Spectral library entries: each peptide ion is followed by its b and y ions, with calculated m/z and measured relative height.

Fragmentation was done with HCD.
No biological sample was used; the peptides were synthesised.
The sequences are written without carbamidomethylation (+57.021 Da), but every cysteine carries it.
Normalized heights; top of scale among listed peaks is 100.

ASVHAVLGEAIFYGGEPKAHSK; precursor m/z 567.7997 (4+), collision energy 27
147.11 , 5 = y1
159.08 , 2 = b2
234.14 , 4 = y2
334.20 , 3 = y6++
371.20 , 3 = y3
395.20 , 2 = b4
407.54 , 5 = y11+++
427.23 , 1 = y8++
432.73 , 8 = b9++
442.24 , 1 = y4
445.23 , 3 = y12+++
455.74 , 22 = y9++
466.24 , 7 = b5
468.25 , 10 = b10++
524.79 , 2 = b11++
537.27 , 49 = y10++
565.31 , 16 = b6
598.33 , 1 = b12++
610.81 , 100 = y11++
667.35 , 31 = y12++
671.02 , 2 = y19+++
678.39 , 13 = b7
702.87 , 17 = y13++
708.03 , 1 = b21+++
708.37 , 2 = b14++
733.05 , 1 = y21+++
735.41 , 9 = b8
767.39 , 3 = y14++
795.90 , 9 = y15++
852.44 , 2 = y16++
853.45 , 2 = y8
864.46 , 20 = b9
910.47 , 13 = y9
935.49 , 36 = b10
937.49 , 2 = y18++
1048.58 , 6 = b11
1073.54 , 4 = y10
1195.65 , 1 = b12
1220.61 , 2 = y11

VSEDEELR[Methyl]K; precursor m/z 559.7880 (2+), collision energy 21
147.11 , 3 = y1
187.11 , 19 = b2
317.23 , 3 = y2
402.22 , 7 = y6++
430.31 , 10 = y3
431.18 , 15 = b4
466.74 , 60 = y7++
486.74 , 3 = b8++
510.25 , 100 = y8++
688.40 , 23 = y5
689.26 , 2 = b6
803.43 , 23 = y6
932.47 , 21 = y7
972.46 , 12 = b8
1019.50 , 15 = y8

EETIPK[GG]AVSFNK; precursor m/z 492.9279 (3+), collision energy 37
147.11 , 41 = y1
259.09 , 27 = b2
261.16 , 79 = y2
360.14 , 25 = b3
408.22 , 33 = y3
454.25 , 3 = y7++
473.22 , 2 = b4
495.26 , 100 = y4
502.78 , 97 = y8++
594.32 , 46 = y5
665.36 , 71 = y6
907.50 , 13 = y7
1004.55 , 21 = y8

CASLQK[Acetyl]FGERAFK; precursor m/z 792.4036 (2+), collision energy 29
147.11 , 34 = y1
232.08 , 60 = b2
294.18 , 22 = y2
319.11 , 73 = b3
365.22 , 7 = y3
432.19 , 19 = b4
521.32 , 24 = y4
560.25 , 19 = b5
576.81 , 8 = y9++
610.30 , 10 = b10++
633.35 , 21 = y10++
645.82 , 20 = b11++
650.36 , 9 = y5
676.87 , 57 = y11++
707.38 , 65 = y6
712.39 , 9 = y12++
719.35 , 20 = b12++
730.36 , 10 = b6
854.45 , 100 = y7
1024.56 , 85 = y8
1152.62 , 74 = y9
1265.70 , 28 = y10
1352.73 , 44 = y11
1437.69 , 10 = b12

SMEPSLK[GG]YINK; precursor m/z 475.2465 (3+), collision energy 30
147.11 , 27 = y1
219.08 , 65 = b2
261.16 , 75 = y2
269.16 , 2 = y4++
348.12 , 21 = b3
374.24 , 28 = y3
390.22 , 8 = y5++
445.18 , 2 = b4
446.77 , 9 = y6++
490.28 , 5 = y7++
532.21 , 4 = b5
537.30 , 100 = y4
538.81 , 96 = y8++
603.33 , 1 = y9++
645.29 , 4 = b6
779.44 , 34 = y5
892.53 , 10 = y6
979.56 , 18 = y7
1076.61 , 6 = y8

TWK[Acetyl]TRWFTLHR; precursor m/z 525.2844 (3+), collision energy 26
175.12 , 3 = y1
288.13 , 9 = b2
425.26 , 2 = y3
451.24 , 1 = b6++
458.24 , 2 = b3
508.28 , 3 = y7++
526.31 , 5 = y4
558.81 , 20 = y8++
643.86 , 100 = y9++
673.38 , 3 = y5
715.39 , 2 = b5
736.90 , 17 = y10++
859.46 , 1 = y6

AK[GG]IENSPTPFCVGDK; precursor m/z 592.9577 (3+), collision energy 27
147.11 , 3 = y1
262.14 , 2 = y2
314.18 , 9 = b2
319.16 , 6 = y3
335.68 , 1 = b5++
379.20 , 4 = b6++
411.69 , 48 = y7++
418.23 , 5 = y4
427.27 , 8 = b3
427.72 , 3 = b7++
478.25 , 7 = b8++
510.74 , 11 = y9++
554.26 , 2 = y10++
556.31 , 5 = b4
578.26 , 11 = y5
670.35 , 10 = b5
725.33 , 13 = y6
757.38 , 30 = b6
822.38 , 100 = y7
923.43 , 10 = y8
955.48 , 9 = b8
1020.48 , 13 = y9

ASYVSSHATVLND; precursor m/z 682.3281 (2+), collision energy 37
134.04 , 25 = y1
159.08 , 19 = b2
248.09 , 100 = y2
322.14 , 26 = b3
361.17 , 14 = y3
732.33 , 33 = b7
803.37 , 59 = b8
904.42 , 69 = b9
943.45 , 7 = y9
1003.48 , 29 = b10

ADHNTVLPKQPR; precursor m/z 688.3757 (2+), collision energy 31
175.12 , 3 = y1
272.17 , 18 = y2
324.13 , 35 = b3
400.23 , 6 = y3
438.17 , 22 = b4
526.81 , 6 = y9++
528.33 , 3 = y4
539.22 , 21 = b5
595.34 , 61 = y10++
625.38 , 100 = y5
638.29 , 25 = b6
652.86 , 6 = y11++
738.46 , 59 = y6
751.37 , 23 = b7
837.53 , 35 = y7
938.58 , 43 = y8
976.52 , 2 = b9
1052.62 , 42 = y9
1104.58 , 2 = b10